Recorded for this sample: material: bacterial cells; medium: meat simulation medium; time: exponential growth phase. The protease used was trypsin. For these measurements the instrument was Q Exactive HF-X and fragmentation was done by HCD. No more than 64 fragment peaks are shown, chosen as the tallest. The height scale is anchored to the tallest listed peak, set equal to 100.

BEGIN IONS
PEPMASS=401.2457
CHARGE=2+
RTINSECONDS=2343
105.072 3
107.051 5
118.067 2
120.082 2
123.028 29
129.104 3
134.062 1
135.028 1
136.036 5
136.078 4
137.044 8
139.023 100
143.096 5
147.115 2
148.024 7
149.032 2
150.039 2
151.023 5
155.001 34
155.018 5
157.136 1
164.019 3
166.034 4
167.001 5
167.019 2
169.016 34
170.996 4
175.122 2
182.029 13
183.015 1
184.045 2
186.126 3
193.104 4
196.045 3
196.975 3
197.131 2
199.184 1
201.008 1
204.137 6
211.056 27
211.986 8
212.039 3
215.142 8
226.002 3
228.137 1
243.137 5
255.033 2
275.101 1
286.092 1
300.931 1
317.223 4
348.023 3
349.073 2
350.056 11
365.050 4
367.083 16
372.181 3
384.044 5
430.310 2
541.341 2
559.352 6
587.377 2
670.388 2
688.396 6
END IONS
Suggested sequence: LEELLGK [highly likely]
Molecular formula: C36H64N8O12
Theoretical neutral mass: 800.4644 Da
Mass error: +15.5 ppm
Share of listed intensity explained: 12%
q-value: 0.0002
Precursor neutral mass: 800.477 Da
Assignments:
y1-H2O: 129.10
y1: 147.12
y2-H2O: 186.13
y2: 204.14
a2: 215.14
b2: 243.14
y3: 317.22
b3: 372.18
y4: 430.31
y5-H2O: 541.34
y5: 559.35
y6-H2O: 670.39
y6: 688.40